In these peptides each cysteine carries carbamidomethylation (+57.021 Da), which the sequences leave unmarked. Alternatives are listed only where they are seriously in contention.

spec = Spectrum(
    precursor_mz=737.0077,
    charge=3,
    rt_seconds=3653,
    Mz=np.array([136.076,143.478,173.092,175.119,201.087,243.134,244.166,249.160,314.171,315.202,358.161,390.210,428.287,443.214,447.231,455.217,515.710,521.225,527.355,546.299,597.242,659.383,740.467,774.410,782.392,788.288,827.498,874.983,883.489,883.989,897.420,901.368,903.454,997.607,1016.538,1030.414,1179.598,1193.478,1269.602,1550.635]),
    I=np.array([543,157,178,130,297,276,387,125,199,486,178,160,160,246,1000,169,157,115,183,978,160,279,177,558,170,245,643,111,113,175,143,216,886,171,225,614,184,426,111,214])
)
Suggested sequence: NPNEEGM(ox)LEYIEDIVGTNR (0.98)
Precursor error: +0.4 ppm
Intensity explained: 61%
Backbone bonds with an ion: 11 of 18
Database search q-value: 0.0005
Source protein: Chromosome condensation protein dpy-27 (dpy-27, P48996)
Position in protein: 253-271
Organism: Caenorhabditis elegans
Neutral mass: 2208.001 Da
Order taken from the database: N1-M7, T17-N18
Annotation:
m/z 447.23: y4
m/z 546.30: y5
m/z 903.45: y8
m/z 1030.41: b9
m/z 774.41: y7
m/z 136.08: Y immonium
m/z 1193.48: b10
m/z 659.38: y6
m/z 243.13: internal-LE
m/z 788.29: b7
m/z 1016.54: y9
m/z 901.37: b8
m/z 1550.64: b13
m/z 1179.60: y10
m/z 358.16: internal-IED
m/z 390.21: y3
m/z 175.12: y1
m/z 521.23: internal-YIED

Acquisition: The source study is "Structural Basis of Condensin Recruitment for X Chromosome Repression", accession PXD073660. Sample from Caenorhabditis elegans. Protease: trypsin. MS/MS acquired on Orbitrap Ascend.